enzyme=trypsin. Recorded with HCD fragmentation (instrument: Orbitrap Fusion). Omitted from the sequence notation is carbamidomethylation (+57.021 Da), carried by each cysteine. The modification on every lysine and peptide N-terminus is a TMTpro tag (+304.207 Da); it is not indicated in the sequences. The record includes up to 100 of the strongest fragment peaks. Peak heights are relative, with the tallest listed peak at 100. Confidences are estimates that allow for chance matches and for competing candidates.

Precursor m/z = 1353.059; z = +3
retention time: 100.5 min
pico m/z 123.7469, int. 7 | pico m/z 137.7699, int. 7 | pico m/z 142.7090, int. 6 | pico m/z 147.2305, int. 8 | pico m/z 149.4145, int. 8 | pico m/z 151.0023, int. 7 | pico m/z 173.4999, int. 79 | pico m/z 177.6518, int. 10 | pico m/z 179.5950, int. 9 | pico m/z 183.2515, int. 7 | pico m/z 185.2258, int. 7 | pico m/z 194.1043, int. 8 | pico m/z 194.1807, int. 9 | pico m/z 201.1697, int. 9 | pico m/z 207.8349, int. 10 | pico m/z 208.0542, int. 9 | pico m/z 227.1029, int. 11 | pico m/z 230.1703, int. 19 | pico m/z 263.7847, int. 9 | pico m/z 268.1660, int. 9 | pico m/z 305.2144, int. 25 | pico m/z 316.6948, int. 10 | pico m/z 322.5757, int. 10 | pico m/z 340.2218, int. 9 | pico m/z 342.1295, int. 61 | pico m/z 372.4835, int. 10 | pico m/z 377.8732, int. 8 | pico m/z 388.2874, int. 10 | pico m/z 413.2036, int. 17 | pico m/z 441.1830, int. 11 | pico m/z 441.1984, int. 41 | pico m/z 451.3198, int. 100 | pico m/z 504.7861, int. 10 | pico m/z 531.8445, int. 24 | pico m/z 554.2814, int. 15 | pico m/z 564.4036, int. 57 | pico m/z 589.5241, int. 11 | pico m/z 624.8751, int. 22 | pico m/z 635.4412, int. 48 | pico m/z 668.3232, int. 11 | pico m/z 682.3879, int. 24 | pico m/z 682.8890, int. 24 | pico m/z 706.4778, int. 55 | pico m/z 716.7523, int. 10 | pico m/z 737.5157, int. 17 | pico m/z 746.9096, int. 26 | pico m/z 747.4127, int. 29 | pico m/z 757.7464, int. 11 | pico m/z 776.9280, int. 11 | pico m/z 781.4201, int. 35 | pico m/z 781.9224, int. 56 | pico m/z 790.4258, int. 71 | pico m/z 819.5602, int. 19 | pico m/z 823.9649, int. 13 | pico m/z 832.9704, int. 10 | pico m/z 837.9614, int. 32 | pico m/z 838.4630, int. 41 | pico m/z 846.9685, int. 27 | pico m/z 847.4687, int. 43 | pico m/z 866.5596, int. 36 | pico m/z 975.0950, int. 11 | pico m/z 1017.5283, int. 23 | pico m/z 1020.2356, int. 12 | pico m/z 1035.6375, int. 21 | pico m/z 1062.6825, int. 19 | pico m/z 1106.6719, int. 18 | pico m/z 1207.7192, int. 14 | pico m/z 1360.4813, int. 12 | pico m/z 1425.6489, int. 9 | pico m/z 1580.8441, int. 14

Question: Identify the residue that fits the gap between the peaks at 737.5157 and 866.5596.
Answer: Observed difference: 129.0439. Matching residue: glutamate (E). Residue mass: 129.0426.

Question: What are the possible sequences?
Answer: KEPVGEDESIPEDVLNFDDLTADTLAALK [high]

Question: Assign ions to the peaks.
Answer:
451.3198: y(1)+
790.4258: b(9)++
342.1295: int(PED)
564.4036: y(2)+
781.9224: b(9)-H2O++ isotope
706.4778: y(4)+
635.4412: y(3)+
847.4687: b(10)++ isotope
838.4630: b(10)-H2O++ isotope
441.1984: int(PEDV)
866.5596: b(2)+
781.4201: b(9)-H2O++
837.9614: b(10)-H2O++
747.4127: b(8)++ isotope
846.9685: b(10)++
746.9096: b(8)++
305.2144: intact tag
682.8890: b(7)++ isotope
531.8445: b(4)++
682.3879: b(7)++
1017.5283: b(13)++
624.8751: b(6)++
1035.6375: y(7)+
819.5602: y(5)+
1062.6825: b(4)+
1106.6719: y(8)+
737.5157: b(1)+
554.2814: int(PEDVL)
1207.7192: y(9)+
227.1029: int(EP)
668.3232: int(PEDVLN)

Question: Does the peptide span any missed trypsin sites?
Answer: Yes; the enzyme missed 1, after K1.

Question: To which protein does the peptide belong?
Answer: Serine--tRNA ligase, cytoplasmic (Sars1, Q6P799), residues 71 to 99.

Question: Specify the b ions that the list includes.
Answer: b1, b2, b4, b6, b7, b8, b9, b10 and b13.

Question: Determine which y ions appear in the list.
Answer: y1, y2, y3, y4, y5, y7, y8 and y9.